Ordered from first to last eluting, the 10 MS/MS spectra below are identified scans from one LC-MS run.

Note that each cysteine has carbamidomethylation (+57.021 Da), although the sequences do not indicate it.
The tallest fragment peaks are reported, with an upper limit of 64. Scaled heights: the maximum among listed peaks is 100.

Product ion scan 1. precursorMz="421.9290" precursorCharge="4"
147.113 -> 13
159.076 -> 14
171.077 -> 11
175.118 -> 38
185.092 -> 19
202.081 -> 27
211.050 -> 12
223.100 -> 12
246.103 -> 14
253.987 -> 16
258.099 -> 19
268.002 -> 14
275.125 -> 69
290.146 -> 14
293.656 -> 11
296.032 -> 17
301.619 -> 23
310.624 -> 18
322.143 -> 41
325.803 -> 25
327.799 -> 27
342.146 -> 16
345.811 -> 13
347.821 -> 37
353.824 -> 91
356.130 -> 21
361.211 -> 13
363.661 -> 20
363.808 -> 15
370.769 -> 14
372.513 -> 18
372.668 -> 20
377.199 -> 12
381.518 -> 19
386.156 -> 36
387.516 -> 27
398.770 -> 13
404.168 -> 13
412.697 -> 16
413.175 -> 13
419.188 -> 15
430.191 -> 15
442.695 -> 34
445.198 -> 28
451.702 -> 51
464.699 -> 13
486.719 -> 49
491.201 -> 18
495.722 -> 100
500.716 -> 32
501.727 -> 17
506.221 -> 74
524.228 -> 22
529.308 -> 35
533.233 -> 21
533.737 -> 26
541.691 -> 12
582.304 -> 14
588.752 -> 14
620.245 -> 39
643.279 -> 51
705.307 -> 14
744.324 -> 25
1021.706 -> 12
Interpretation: HHESEYGTTHSEDR
ID confidence: 0.99
Close rivals: none
Theoretical neutral mass: 1683.6873 Da | Backbone bonds with an ion: 11 of 13 | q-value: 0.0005
Annotated peaks:
159.076 int. GT
175.118 y1
246.103 b4(2+)
275.125 b2
290.146 y2
301.619 b5-H2O(2+)
310.624 b5(2+)
322.143 y5(2+)
363.661 y6-H2O(2+)
372.668 y6(2+)
386.156 b3-H2O
404.168 b3
419.188 y3
442.695 y8-H2O(2+)
451.702 y8(2+)
491.201 b4
506.221 y4
524.228 y9-H2O(2+)
533.233 y9(2+)
533.737 y9(2+) iso1
588.752 y10-H2O(2+)
620.245 b5
643.279 y5
744.324 y6

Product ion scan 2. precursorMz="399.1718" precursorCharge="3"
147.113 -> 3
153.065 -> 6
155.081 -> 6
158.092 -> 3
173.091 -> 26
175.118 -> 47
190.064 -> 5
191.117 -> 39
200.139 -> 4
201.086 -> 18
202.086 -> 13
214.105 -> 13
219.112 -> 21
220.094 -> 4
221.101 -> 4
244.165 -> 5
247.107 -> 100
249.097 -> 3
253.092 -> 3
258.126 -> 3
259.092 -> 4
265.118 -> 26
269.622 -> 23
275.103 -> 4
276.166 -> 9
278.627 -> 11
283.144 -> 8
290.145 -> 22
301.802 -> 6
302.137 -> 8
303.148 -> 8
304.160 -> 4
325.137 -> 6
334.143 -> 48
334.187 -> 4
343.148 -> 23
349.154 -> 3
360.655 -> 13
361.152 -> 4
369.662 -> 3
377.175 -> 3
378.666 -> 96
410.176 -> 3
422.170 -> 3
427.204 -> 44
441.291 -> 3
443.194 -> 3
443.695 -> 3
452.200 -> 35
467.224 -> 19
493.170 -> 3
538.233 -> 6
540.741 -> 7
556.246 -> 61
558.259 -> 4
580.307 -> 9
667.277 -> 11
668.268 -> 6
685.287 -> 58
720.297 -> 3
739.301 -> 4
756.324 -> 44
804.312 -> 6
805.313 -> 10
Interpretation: EYFAEEHDR
ID confidence: 0.99
Close rivals: none
Theoretical neutral mass: 1194.4942 Da | Backbone bonds with an ion: 7 of 8 | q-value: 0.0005
Annotated peaks:
158.092 y1-NH3
173.091 int. AE-CO
175.118 y1
191.117 int. FA-CO
201.086 int. AE
214.105 y3(2+)
219.112 int. FA
253.092 int. HD
259.092 int. EE
265.118 a2
269.622 y4-H2O(2+)
275.103 b2-H2O
278.627 y4(2+)
290.145 y2
301.802 y7(3+)
334.143 y5-H2O(2+)
343.148 y5(2+)
369.662 y6-H2O(2+)
378.666 y6(2+)
410.176 y3-NH3
422.170 b3-H2O
427.204 y3
443.194 y7-H2O(2+)
452.200 y7(2+)
538.233 y4-H2O
556.246 y4
667.277 y5-H2O
668.268 y5-NH3
685.287 y5
739.301 y6-NH3
756.324 y6

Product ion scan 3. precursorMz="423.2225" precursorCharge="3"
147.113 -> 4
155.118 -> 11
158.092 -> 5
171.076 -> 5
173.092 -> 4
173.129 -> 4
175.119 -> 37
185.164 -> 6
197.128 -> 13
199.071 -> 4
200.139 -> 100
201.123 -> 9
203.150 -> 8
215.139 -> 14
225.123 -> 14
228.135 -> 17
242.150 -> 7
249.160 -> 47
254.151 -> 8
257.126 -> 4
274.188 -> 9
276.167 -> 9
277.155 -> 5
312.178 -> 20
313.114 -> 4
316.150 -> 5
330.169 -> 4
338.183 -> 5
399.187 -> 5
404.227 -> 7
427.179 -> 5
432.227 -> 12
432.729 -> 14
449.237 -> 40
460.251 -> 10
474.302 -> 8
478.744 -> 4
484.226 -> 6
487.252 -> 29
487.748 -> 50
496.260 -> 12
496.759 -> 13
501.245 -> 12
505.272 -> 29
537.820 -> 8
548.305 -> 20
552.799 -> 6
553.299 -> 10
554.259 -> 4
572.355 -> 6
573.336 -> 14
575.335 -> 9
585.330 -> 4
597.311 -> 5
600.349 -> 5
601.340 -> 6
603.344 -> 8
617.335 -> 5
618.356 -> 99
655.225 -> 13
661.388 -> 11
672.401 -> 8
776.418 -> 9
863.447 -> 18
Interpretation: YLQSDLVHHR
ID confidence: 0.99
Close rivals: none
Theoretical neutral mass: 1266.6469 Da | Backbone bonds with an ion: 9 of 9 | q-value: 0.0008
Annotated peaks:
158.092 y1-NH3
175.119 y1
225.123 y3(2+)
249.160 a2
277.155 b2
312.178 y2
316.150 int. SDL
432.227 y7(2+)
432.729 y7(2+) iso1
449.237 y3
478.744 b8(2+)
487.252 y8-H2O(2+)
487.748 y8-NH3(2+)
496.260 y8(2+)
496.759 y8(2+) iso1
548.305 y4
552.799 y9(2+)
661.388 y5
776.418 y6
863.447 y7

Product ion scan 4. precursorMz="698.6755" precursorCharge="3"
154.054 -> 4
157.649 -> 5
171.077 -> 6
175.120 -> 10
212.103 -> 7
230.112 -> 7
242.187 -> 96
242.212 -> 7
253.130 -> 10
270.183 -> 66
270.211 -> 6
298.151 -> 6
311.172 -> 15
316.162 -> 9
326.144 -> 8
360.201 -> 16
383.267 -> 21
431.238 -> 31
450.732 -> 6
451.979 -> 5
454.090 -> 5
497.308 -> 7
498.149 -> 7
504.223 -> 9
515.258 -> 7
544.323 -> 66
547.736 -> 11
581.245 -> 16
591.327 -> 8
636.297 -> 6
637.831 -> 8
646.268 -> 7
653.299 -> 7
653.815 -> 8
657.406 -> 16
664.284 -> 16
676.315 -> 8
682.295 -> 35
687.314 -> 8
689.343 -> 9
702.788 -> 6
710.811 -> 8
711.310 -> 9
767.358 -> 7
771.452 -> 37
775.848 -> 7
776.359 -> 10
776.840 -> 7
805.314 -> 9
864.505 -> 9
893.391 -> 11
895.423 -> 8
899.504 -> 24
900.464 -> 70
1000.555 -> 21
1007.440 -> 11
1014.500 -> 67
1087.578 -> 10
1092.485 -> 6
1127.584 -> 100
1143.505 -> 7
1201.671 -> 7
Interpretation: HGNTGNTPNNSTQNILANAR
ID confidence: 0.99
Close rivals: none
Theoretical neutral mass: 2092.9998 Da | Backbone bonds with an ion: 12 of 19 | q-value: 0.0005
Annotated peaks:
175.120 y1
360.201 y3
431.238 y4
504.223 b10(2+)
544.323 y5
547.736 b11(2+)
581.245 b6
657.406 y6
664.284 b7-H2O
682.295 b7
771.452 y7
775.848 b15(2+)
893.391 b9
899.504 y8
1000.555 y9
1007.440 b10
1087.578 y10

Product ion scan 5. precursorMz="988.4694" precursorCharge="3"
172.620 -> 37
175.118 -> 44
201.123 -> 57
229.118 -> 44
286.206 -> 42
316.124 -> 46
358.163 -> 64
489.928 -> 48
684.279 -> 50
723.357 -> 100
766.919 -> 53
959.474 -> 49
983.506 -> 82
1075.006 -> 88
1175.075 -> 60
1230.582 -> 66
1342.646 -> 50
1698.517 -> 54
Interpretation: IDEEQTVEDAEDGPPELLFIHGGHTSK
ID confidence: 0.90
Close rivals: none
Theoretical neutral mass: 2962.3832 Da | Backbone bonds with an ion: 7 of 26 | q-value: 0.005
Annotated peaks:
201.123 a2
229.118 b2
358.163 b3
723.357 y7
766.919 y14(2+)
983.506 y9
1075.006 y20(2+)
1175.075 y22(2+)
1230.582 y23-NH3(2+)

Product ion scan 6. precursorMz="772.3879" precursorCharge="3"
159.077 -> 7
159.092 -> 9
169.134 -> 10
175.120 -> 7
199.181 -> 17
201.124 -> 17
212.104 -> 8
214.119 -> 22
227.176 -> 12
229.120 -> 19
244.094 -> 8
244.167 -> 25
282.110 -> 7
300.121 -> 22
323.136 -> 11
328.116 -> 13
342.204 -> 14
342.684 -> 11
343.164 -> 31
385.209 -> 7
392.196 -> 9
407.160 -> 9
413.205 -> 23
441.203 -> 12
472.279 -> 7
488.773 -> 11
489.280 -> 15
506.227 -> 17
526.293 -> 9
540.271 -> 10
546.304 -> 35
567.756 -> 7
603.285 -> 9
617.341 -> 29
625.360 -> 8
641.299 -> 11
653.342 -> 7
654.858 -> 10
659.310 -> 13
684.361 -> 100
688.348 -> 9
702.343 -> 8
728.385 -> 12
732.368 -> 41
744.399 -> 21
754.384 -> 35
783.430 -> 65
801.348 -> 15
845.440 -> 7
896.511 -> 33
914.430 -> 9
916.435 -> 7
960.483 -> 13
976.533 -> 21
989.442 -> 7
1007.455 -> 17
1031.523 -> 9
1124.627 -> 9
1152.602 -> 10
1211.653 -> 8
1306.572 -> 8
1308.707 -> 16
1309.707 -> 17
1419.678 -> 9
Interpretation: VNEYPVSSMPSDLIVPDDLPK
ID confidence: 0.99
Close rivals: none
Theoretical neutral mass: 2314.1403 Da | Backbone bonds with an ion: 14 of 20 | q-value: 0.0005
Annotated peaks:
214.119 b2
244.167 y2
282.110 int. PSD-H2O
300.121 int. PSD
328.116 int. PDD
342.204 int. DLI
342.684 y6(2+)
343.164 b3
407.160 int. NEY
413.205 int. PSDL
441.203 int. PDDL
472.279 y4
506.227 b4
526.293 int. PSDLI
603.285 b5
625.360 int. PSDLIV
654.858 y12(2+)
684.361 y6
702.343 b6
783.430 y7
896.511 y8
989.442 b9-H2O
1007.455 b9
1124.627 y10
1211.653 y11
1306.572 b12
1308.707 y12
1309.707 y12 iso1

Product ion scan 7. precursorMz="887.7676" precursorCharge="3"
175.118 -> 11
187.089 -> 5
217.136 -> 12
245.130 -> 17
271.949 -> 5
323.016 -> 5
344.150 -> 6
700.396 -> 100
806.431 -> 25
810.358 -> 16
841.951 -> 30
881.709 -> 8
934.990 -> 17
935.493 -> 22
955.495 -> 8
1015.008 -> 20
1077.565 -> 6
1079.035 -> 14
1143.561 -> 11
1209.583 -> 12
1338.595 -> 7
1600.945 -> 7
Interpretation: MLMEQCWAPDPFVRPAFPEIAR
ID confidence: 0.90
Close rivals: none
Theoretical neutral mass: 2660.2702 Da | Backbone bonds with an ion: 9 of 21 | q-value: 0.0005
Annotated peaks:
175.118 y1
217.136 a2
245.130 b2
700.396 y12(2+)
806.431 y14(2+)
841.951 y15(2+)
934.990 y16(2+)
935.493 y16(2+) iso1
1015.008 y17(2+)
1079.035 y18(2+)
1143.561 y19(2+)

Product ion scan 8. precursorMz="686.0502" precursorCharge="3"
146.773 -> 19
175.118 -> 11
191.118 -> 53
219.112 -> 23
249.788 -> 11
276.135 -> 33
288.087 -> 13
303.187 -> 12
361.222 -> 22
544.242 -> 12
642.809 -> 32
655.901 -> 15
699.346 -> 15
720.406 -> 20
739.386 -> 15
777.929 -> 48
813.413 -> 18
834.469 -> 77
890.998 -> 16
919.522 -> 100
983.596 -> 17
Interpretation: AFGIIDEVIDERPLELVK
ID confidence: 0.90
Close rivals: none
Theoretical neutral mass: 2055.1252 Da | Backbone bonds with an ion: 6 of 17 | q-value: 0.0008
Annotated peaks:
191.118 a2
219.112 b2
276.135 b3
720.406 y12(2+)
777.929 y13(2+)
834.469 y14(2+)
890.998 y15(2+)
919.522 y16(2+)
983.596 y8

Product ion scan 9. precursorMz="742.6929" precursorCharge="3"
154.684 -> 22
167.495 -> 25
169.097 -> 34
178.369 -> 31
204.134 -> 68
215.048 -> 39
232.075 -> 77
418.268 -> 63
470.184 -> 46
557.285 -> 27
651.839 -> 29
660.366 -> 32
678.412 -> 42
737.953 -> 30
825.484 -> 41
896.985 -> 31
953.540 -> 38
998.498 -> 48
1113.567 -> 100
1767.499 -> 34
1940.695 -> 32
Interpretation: ACPAEGDVEALCQFFITIGK
ID confidence: 0.90
Close rivals: none
Theoretical neutral mass: 2225.0497 Da | Backbone bonds with an ion: 7 of 19 | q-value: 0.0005
Annotated peaks:
169.097 int. PA
204.134 y2
232.075 b2
418.268 y4
470.184 int. PAEGD
557.285 y9(2+)
678.412 y6
825.484 y7
953.540 y8
1113.567 y9

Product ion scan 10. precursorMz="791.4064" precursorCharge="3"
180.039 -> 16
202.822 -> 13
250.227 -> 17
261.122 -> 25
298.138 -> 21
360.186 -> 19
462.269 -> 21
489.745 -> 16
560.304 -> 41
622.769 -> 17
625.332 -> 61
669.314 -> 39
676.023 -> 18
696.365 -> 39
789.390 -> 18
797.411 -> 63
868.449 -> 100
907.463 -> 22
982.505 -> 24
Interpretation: LSPYVPAELEEYIATAYSSIR
ID confidence: 0.90
Close rivals: none
Theoretical neutral mass: 2371.1947 Da | Backbone bonds with an ion: 6 of 20 | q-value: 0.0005
Annotated peaks:
261.122 int. PY
298.138 int. PAE
462.269 y4
560.304 b5
625.332 y5
696.365 y6
797.411 y7
868.449 y8

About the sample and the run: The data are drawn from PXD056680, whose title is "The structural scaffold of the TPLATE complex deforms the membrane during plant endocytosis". The sample derives from Arabidopsis thaliana. The study determines the structure and flexibility of the plant TPLATE endocytic complex by integrative structural approaches including crosslinking mass spectrometry. Proteolytic enzyme: trypsin.